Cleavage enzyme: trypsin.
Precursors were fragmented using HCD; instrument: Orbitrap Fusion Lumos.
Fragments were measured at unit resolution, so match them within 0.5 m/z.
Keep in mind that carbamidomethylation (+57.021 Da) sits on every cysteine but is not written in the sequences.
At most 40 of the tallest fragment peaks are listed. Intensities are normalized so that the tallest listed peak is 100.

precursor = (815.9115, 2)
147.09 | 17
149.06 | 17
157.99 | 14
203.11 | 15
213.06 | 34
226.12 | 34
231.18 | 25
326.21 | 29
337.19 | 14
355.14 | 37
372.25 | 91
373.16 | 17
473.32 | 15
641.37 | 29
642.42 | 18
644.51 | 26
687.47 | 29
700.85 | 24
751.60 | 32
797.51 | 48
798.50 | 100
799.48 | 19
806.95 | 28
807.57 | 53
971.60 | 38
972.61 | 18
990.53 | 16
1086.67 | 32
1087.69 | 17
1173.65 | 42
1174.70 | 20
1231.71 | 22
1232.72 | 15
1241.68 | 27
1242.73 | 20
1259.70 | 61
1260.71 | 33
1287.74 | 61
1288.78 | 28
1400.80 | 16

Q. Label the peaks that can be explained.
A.
y1 147.09
y3 372.25
y4 473.32
y6 641.37
y7 797.51
y9 971.60
y10 1086.67
y11 1173.65
y12 1287.74
y12^2 644.51
y13 1400.80
y13^2 700.85
y14^2 751.60
b2 231.18
b9 990.53
b12 1259.70
b2-H2O 213.06
b3-H2O 326.21
b12-H2O 1241.68
a2 203.11
parent-H2O^2 806.95
y3 M+1 373.16
y9 M+1 972.61
y10 M+1 1087.69
y11 M+1 1174.70
b12-H2O M+1 1242.73
b12 M+1 1260.71
y12 M+1 1288.78

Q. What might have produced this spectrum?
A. {"ETLNSDSSRPATPQK": 0.99}

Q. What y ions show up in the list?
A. y1, y3, y4, y6, y7, y9, y10, y11, y12, y13 and y14.